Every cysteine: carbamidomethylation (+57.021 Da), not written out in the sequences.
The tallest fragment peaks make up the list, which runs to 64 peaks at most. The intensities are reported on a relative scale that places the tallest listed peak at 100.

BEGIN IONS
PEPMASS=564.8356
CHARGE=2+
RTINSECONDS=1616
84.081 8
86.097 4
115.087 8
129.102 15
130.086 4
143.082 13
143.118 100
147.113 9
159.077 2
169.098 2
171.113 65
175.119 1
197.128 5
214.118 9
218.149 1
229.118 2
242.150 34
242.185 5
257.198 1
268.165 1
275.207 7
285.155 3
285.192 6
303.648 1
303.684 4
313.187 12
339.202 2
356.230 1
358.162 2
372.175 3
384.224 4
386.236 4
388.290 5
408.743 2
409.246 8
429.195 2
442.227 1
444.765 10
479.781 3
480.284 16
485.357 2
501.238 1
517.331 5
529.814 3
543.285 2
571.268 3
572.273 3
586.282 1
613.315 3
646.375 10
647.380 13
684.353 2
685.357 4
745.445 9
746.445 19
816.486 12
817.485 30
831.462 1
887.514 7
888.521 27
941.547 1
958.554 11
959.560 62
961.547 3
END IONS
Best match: AVAAAVEELKK
Conf.: 99%
PTMs: none | Monoisotopic mass: 1127.6550 Da | Backbone bonds with an ion: 9 of 10
Peak labels: 147.113 [y1], 275.207 [y2], 388.290 [y3], 517.331 [y4], 646.375 [y5], 745.445 [y6], 816.486 [y7], 408.743 [y7(2+)], 887.514 [y8], 958.554 [y9], 479.781 [y9(2+)], 171.113 [b2], 242.150 [b3], 313.187 [b4], 384.224 [b5], 129.102 [y1-18], 130.086 [y1-17], 257.198 [y2-18], 143.118 [a2], 285.192 [a4], 356.230 [a5], 115.087 [int. AA-28], 143.082 [int. AA], 214.118 [int. AAA], 229.118 [int. VE], 242.185 [int. LK], 358.162 [int. VEE], 372.175 [int. EEL], 429.195 [int. AVEE], 84.081 [immonium K-17], 86.097 [immonium L/I]

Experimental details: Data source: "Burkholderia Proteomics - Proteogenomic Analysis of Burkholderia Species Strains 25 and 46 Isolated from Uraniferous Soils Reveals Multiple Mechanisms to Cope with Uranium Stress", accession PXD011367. Sample source (organism): Burkholderia sp. H5.7(2011). Sample conditions: strain: SRS-46; genome: SAMN08567954; material: cells; treatment: uranyl nitrate; dose: 1000 µM uranium; time: 1 day; medium: 4 M medium with 0.04% yeast extract. The protein sample was treated with trypsin for digestion. Instrument: Q Exactive.